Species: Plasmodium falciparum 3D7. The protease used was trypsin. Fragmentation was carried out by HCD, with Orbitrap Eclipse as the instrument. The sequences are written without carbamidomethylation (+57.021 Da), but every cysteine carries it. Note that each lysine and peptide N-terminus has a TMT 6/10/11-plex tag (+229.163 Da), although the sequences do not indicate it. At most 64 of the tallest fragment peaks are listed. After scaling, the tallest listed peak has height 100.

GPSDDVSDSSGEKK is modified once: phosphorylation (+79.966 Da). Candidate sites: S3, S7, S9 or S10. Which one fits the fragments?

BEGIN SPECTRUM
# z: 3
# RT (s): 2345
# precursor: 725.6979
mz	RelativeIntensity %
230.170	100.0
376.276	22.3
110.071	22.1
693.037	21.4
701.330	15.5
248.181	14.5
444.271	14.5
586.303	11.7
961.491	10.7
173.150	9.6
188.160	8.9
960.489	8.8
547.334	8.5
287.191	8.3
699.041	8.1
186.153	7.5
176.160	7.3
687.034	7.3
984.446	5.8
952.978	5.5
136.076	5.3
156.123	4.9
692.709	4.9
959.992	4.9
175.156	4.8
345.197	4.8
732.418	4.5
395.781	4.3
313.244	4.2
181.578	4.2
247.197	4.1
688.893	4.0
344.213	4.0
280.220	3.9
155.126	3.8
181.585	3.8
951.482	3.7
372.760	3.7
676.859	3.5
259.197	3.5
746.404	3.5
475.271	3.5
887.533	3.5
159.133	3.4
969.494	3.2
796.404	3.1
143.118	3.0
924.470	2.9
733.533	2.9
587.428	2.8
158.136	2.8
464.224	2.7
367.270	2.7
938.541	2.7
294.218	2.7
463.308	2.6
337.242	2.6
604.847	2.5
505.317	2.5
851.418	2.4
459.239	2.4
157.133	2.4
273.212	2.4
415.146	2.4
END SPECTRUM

There is a fit between y6²⁺ at 547.334 and y7²⁺ at 604.847 and S7, and none between y6²⁺ at 547.334 and y7²⁺ at 604.847 and S9. A fit to y6²⁺ at 547.334 and y7²⁺ at 604.847 is obtained with S7 and not with S10. Modification at S7 explains b4 at 586.303 and b5 at 701.330; modification at S3 does not. The modification lies on S7, hence GPSDDVS[Phospho]DSSGEKK.

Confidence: 98%
Interpreted peaks: 376.276 is y1, 733.533 is y2, 367.270 is y2²⁺, 547.334 is y6²⁺, 604.847 is y7²⁺, 287.191 is b1, 586.303 is b4, 701.330 is b5, 688.893 is y9-H3PO4²⁺, 746.404 is y10-H3PO4²⁺, 984.446 is b8-H3PO4, 851.418 is b13-H3PO4²⁺, 259.197 is a1, 693.037 is parent-H3PO4³⁺, 415.146 is internal PSDD, 230.170 is whole tag